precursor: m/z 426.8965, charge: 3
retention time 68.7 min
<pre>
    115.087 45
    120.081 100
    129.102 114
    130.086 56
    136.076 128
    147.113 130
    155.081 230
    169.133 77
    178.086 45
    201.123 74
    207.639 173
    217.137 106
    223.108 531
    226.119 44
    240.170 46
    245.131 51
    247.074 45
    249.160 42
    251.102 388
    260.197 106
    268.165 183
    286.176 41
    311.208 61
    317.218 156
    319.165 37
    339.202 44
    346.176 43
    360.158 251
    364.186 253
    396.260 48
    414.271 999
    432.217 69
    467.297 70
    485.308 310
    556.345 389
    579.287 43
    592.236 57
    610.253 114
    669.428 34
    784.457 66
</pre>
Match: SYIMDIAAPGLK
Confidence: confident, 99%
Next best: n/a
Mods: none
Molecular formula: C58H95N13O17S
Mass error: -1.0 ppm
Bonds covered: 10 of 11
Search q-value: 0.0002
From protein: Small heat shock protein (hsp20, D8DTJ5)
Residues: 45-56
Peaks accounted for:
- 414.271: y4
- 223.108: a2
- 556.345: y6
- 251.102: b2
- 485.308: y5
- 364.186: b3
- 360.158: int. IMD
- 155.081: int. PG
- 268.165: int. PGL
- 207.639: y4++
- 317.218: y3
- 147.113: y1
- 136.076: imm(Y)
- 610.253: b5
- 129.102: y1-H2O
- 217.137: int. IM-CO
- 260.197: y2
- 784.457: y8
- 130.086: y1-NH3
- 245.131: int. IM
- 396.260: y4-H2O
- 247.074: int. MD
- 226.119: int. APG
- 339.202: int. APGL
- 346.176: b3-H2O
- 669.428: y7

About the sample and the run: The sample originates from Segatella baroniae B14. Protein extraction, SDS-PAGE, in-gel tryptic digest, STAGE tips; nano-LC (C18, 110 min gradient) on Q Exactive HF-X, label-free quantification with MaxQuant. Conditions of this sample: strain: B14; material: cells; medium: M2-B. The protease here was trypsin. The data were collected using HCD fragmentation.